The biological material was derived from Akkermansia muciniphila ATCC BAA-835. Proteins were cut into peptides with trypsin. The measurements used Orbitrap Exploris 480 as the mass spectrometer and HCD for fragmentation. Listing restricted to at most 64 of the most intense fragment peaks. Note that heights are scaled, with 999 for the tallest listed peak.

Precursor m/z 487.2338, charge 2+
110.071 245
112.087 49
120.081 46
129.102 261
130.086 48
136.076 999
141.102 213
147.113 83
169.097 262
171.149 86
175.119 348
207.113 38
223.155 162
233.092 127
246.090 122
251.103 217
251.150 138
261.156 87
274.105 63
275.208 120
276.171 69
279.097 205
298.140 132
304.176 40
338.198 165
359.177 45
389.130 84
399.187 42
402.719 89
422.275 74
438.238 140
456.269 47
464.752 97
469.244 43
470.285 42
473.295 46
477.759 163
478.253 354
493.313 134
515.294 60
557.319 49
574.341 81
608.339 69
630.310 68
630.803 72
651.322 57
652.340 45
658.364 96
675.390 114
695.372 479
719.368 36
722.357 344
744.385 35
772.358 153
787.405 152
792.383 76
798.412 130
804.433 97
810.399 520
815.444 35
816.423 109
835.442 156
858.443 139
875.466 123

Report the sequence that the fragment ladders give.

The precursor is at m/z 487.2338, its charge is 2+, and its neutral mass is 972.453 Da.

y fragments, read from the C-terminus, starting with one water and one proton (19.018):
y1 147.113: +128.095 = K
y2 275.208: +128.095 = K
y3 422.275: +147.067 = F
y4 493.313: +71.038 = A
y5 608.339: +115.026 = D
y6 695.372: +87.033 = S
y7 810.399: +115.027 = D
From the final y ion to the full peptide (MH+): 163.06 = Y

The assignment is YDSDAFKK, and calculation gives its mass as 972.455 Da.

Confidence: confident, 99%
Peaks accounted for: 120.081 (F immonium); 129.102 (y1-H2O); 130.086 (y1-NH3); 136.076 (Y immonium); 147.113 (y1); 251.103 (a2); 274.105 (int SDA); 275.208 (y2); 279.097 (b2); 389.130 (int DSDA); 422.275 (y3); 493.313 (y4); 608.339 (y5); 695.372 (y6); 792.383 (y7-H2O); 810.399 (y7)